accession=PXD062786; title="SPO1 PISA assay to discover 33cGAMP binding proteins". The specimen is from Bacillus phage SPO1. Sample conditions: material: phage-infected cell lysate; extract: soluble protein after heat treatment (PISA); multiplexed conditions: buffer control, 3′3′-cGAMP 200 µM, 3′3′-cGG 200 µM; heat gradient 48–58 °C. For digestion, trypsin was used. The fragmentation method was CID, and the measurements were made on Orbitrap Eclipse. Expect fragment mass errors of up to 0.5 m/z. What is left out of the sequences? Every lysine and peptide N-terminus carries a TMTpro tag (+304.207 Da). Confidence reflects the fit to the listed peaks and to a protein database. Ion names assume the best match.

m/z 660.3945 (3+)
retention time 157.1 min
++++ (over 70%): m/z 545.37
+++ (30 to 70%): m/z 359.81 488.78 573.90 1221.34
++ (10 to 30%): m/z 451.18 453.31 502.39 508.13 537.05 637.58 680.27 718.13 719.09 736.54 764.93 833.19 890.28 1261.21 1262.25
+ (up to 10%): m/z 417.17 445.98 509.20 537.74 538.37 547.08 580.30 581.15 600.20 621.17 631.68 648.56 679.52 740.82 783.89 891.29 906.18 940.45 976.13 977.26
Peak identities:
y4++	359.81
y5++	417.17
y1	451.18
b7++	488.78
y7++	502.39
y2	508.13
y2 M+1	509.20
y8++	537.74
b8++	545.37
b9++	573.90
y3	621.17
b10++	631.68
b11++	680.27
y4	718.13
y4 M+1	719.09
b12++	736.54
b13++	764.93
y5	833.19
y6	890.28
y6 M+1	891.29
b7	976.13
Possible sequences:
- TGETVIAIGDPLGK | almost certain
PTMs: only the fixed ones
Formula: C76[13C]14H153N17[15N]4O27
Share of listed intensity explained: 69%
Backbone bonds with an ion: 8 of 13
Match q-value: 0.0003
Neutral mass: 1978.162 Da